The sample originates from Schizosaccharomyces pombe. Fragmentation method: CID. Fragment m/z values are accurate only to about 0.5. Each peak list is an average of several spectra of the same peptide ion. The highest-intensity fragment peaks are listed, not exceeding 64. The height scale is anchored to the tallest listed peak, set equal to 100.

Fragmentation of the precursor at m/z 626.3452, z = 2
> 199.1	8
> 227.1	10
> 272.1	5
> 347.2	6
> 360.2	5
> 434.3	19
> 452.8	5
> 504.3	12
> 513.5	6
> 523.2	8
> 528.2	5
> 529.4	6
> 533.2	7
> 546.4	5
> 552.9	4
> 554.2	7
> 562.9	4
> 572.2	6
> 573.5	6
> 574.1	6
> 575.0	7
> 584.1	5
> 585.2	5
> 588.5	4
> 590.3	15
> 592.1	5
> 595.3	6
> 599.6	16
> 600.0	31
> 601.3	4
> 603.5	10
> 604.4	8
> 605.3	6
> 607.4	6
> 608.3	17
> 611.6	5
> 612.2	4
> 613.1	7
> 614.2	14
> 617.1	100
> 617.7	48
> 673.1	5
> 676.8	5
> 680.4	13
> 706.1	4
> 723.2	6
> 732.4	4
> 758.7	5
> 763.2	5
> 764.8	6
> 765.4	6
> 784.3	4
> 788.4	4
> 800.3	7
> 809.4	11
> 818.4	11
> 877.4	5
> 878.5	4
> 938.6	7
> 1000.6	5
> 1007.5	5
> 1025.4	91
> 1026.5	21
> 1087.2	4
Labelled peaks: y3 347.2 | y4 434.3 | y5 533.2 | y6 680.4 | y7 809.4 | y8 938.6 | y9 1025.4 | b2 227.1 | b5 572.2 | b7 818.4 | y9-H2O 1007.5 | y9-H2O^2+ 504.3 | b5-H2O 554.2 | b7-H2O 800.3 | b9-H2O 1000.6 | a2 199.1 | precursor-H2O^2+ 617.1 | y9 isotope 1026.5
Best match: LLSEEFVSLSK [confident]
Mods: none
Formula: C57H94N12O19
Theoretical neutral mass: 1250.6758 Da
Matched intensity: 49%
Bond coverage: 7 of 10
Protein: Importin subunit beta-5 (kap114, Q10297)
Residues the ladder does not order: L9-K11